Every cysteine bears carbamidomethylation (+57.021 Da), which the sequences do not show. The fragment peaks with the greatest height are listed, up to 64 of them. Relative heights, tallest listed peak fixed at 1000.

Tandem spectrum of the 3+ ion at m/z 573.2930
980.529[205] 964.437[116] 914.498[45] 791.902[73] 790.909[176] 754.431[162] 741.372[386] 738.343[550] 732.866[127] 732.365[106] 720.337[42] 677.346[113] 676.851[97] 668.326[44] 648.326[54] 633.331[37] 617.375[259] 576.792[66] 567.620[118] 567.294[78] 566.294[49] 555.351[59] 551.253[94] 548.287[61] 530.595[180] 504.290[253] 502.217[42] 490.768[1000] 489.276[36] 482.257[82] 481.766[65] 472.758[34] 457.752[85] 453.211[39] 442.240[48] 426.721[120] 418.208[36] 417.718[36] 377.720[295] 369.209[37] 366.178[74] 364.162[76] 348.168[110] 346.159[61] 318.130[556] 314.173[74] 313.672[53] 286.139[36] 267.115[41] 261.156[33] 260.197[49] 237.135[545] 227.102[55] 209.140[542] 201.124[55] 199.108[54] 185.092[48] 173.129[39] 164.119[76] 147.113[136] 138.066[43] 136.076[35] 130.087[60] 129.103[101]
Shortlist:
1. HVESIGDPEHISRNK, 0.99
PTMs: none
Chemical formula: C72H116N24O25
Backbone bonds with an ion: 13 of 14
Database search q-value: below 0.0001
Source protein: Alpha-2-macroglobulin receptor-associated protein (Lrpap1, P55302)
Protein positions: 310-324
Species: Mus musculus
Observed mass: 1716.857 Da
Order not shown by the fragments: S12-R13
Fragment assignments: 129.103 y1-H2O, 130.087 y1-NH3, 147.113 y1, 173.129 int SI-CO, 199.108 int PE-CO, 201.124 int SI, 209.140 a2, 227.102 int PE, 237.135 b2, 261.156 y2, 286.139 int IGD, 348.168 b3-H2O, 364.162 int PEH, 366.178 b3, 369.209 y6-NH3++, 377.720 y6++, 442.240 y7++, 453.211 b4, 481.766 y8-H2O++, 482.257 y8-NH3++, 490.768 y8++, 504.290 y4, 548.287 y9++, 551.253 b10++, 566.294 b5, 567.294 parent-H2O+++, 567.620 parent-NH3+++, 576.792 y10++, 617.375 y5, 633.331 y11++, 676.851 y12++, 720.337 b7-H2O, 732.365 y13-H2O++, 732.866 y13-H2O++ isotope, 738.343 b7, 741.372 y13++, 754.431 y6, 790.909 y14++, 964.437 b9, 980.529 y8

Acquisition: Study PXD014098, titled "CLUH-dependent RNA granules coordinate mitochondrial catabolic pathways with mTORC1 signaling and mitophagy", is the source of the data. The origin of the sample is Mus musculus. The digest was prepared with trypsin. Run on Q Exactive, fragmented with HCD.